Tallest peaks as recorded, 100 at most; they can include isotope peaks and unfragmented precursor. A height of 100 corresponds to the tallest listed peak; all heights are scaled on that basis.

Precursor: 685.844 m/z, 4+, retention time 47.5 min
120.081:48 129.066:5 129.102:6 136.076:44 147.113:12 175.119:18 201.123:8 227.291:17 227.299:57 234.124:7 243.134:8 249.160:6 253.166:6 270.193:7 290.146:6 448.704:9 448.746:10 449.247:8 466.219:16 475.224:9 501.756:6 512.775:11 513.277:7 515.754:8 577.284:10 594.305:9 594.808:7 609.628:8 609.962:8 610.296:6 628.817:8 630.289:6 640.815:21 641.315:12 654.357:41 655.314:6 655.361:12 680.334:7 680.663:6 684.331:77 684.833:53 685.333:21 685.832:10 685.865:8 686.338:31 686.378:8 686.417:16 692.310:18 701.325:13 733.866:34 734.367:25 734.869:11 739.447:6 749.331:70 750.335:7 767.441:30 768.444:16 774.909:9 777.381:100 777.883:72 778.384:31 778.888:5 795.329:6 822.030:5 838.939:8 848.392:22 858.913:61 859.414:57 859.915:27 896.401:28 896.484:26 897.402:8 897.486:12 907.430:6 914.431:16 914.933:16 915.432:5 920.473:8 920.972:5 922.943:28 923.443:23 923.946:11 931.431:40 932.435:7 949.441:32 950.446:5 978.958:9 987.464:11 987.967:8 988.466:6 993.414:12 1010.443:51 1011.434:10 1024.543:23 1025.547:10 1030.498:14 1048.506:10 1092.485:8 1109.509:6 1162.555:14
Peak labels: Y immonium = 136.08; y1+ = 175.12; internal EI = 243.13; b2-NH3+ = 253.17; b2+ = 270.19; y2+ = 290.15; b8++ = 448.75; b8++ M+1 = 449.25; b9++ = 512.78; b9++ M+1 = 513.28; b10++ = 594.31; b10++ M+1 = 594.81; b11-H2O++ = 628.82; y10++ = 640.82; y10++ M+1 = 641.32; b6+ = 654.36; b6+ M+1 = 655.36; y12++ = 733.87; y12++ M+1 = 734.37; y12++ M+2 = 734.87; a7+ = 739.45; b7+ = 767.44; b7+ M+1 = 768.44; y13++ = 777.38; y13++ M+1 = 777.88; y13++ M+2 = 778.38; y13++ M+3 = 778.89; y14++ = 858.91; y14++ M+1 = 859.41; y14++ M+2 = 859.92; b8+ = 896.48; b8+ M+1 = 897.49; y15-NH3++ = 914.43; y15-NH3++ M+1 = 914.93; y15-NH3++ M+2 = 915.43; y15++ = 922.94; y15++ M+1 = 923.44; y15++ M+2 = 923.95; y16-NH3++ = 978.96; y16++ = 987.46; y16++ M+1 = 987.97; y16++ M+2 = 988.47; b9+ = 1024.54; b9+ M+1 = 1025.55
Peptide candidates:
* LRPTGEIEQYSVSATYELQREDR | almost certain
Molecular formula: C117H186N34O42
Matched intensity: 50%
Backbone bonds with an ion: 10 of 22
Species: Homo sapiens
Measured neutral mass: 2739.347 Da

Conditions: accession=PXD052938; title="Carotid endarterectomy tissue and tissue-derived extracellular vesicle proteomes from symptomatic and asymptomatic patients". Organism of origin: Homo sapiens. Carotid endarterectomy specimens from symptomatic and asymptomatic patients were dissected into the maximally diseased plaque zone and adjacent marginal zones. Extracellular vesicles were isolated from each region and profiled by label-free proteomics alongside a subset of intact tissues. The aim is to see how the plaque vesicle proteome differs by symptom status and tissue region. Enzymatic digestion was performed using trypsin. For these measurements the instrument was Orbitrap Exploris 480 and fragmentation was done by HCD.